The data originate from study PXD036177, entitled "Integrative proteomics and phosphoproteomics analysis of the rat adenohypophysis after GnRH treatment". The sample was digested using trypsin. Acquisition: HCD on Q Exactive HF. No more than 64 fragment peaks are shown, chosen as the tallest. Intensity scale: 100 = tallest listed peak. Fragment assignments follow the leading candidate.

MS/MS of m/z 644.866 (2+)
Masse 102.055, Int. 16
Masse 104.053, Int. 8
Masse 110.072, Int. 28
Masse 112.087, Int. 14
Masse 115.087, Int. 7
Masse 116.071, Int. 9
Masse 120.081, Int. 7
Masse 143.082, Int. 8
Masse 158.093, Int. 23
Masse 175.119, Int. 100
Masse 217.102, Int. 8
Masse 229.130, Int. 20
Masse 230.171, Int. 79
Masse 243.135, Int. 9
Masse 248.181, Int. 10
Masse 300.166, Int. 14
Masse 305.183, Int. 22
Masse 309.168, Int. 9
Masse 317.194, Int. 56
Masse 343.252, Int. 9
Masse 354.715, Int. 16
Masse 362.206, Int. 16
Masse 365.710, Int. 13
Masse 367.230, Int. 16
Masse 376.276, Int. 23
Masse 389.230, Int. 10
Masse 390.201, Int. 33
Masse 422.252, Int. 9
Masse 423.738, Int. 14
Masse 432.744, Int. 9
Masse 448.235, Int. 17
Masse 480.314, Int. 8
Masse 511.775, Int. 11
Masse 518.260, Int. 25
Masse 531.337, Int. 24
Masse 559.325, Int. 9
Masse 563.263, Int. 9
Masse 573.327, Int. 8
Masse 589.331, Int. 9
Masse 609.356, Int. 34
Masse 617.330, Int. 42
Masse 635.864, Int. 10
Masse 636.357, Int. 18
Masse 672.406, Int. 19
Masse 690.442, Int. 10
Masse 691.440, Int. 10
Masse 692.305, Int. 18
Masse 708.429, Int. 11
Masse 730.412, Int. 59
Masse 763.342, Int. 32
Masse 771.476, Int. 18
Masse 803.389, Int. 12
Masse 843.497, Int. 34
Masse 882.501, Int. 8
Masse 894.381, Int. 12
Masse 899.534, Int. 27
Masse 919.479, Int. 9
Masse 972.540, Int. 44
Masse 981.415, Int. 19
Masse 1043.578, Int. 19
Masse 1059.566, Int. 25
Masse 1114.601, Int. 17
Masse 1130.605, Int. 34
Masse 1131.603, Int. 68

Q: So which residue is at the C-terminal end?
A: R, arginine.

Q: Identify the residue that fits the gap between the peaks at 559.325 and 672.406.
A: Subtraction gives 113.081, which matches the residue mass of leucine or isoleucine (L/I) (113.084).

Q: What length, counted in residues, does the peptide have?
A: Residue count: 9.

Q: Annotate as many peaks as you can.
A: 102.055 E immonium, 112.087 R-NH3 immonium, 115.087 int(AA-CO), 143.082 int(AA), 158.093 y(1)-NH3, 175.119 y(1), 229.130 y(2)-NH3, 230.171 tag ion, 243.135 int(LE), 300.166 y(3)-NH3, 317.194 y(3), 362.206 a(1), 390.201 b(1), 518.260 b(2), 559.325 y(5), 589.331 a(3), 617.330 b(3), 635.864 precursor-H2O++, 636.357 precursor-NH3++, 672.406 y(6), 730.412 b(4), 771.476 y(7), 843.497 b(5), 882.501 y(8)-NH3, 899.534 y(8), 972.540 b(6), 1043.578 b(7)

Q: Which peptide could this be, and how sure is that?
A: [+229.1629]-C[+57.0215]QVLLEAAR (very high)

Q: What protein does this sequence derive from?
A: 4-trimethylaminobutyraldehyde dehydrogenase (Aldh9a1, Q9JLJ3), residues 74 to 82.